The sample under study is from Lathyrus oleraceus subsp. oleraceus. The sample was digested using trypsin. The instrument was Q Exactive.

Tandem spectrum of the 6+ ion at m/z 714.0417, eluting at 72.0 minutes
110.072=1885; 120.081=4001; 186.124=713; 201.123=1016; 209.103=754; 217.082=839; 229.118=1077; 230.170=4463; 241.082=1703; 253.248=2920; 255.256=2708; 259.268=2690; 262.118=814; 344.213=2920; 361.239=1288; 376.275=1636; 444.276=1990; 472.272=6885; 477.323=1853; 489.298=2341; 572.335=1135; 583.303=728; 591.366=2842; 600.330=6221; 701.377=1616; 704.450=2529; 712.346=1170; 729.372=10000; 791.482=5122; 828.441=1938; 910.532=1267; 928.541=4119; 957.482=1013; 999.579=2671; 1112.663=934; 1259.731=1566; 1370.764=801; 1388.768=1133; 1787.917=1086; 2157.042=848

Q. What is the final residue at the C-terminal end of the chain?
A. K, lysine.

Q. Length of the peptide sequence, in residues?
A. 33 residues long.

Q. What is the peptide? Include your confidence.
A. [TMT6plex]-GGQQEVESEEQK[TMT6plex]EGNSVLSGFNVEFLAHSLNTK[TMT6plex], 99%

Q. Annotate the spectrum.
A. {"H immonium": 110.07, "F immonium": 120.08, "int LS": 201.12, "int AH": 209.10, "int ES": 217.08, "int EV": 229.12, "intact tag": 230.17, "int FN": 262.12, "b2": 344.21, "y1": 376.28, "a3": 444.28, "b3": 472.27, "y2": 477.32, "a4": 572.34, "b4-17": 583.30, "y3": 591.37, "b4": 600.33, "a5": 701.38, "y4": 704.45, "b5-17": 712.35, "b5": 729.37, "y5": 791.48, "b6": 828.44, "y6-18": 910.53, "y6": 928.54, "b7": 957.48, "y7": 999.58, "y8": 1112.66, "y9": 1259.73, "y10-18": 1370.76, "y10": 1388.77, "b12": 1787.92, "b16-18": 2157.04}

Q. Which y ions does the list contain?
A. y1, y2, y3, y4, y5, y6, y7, y8, y9 and y10.

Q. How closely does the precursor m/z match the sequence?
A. That is an error of +1.2 ppm, since the calculated m/z is 714.0408.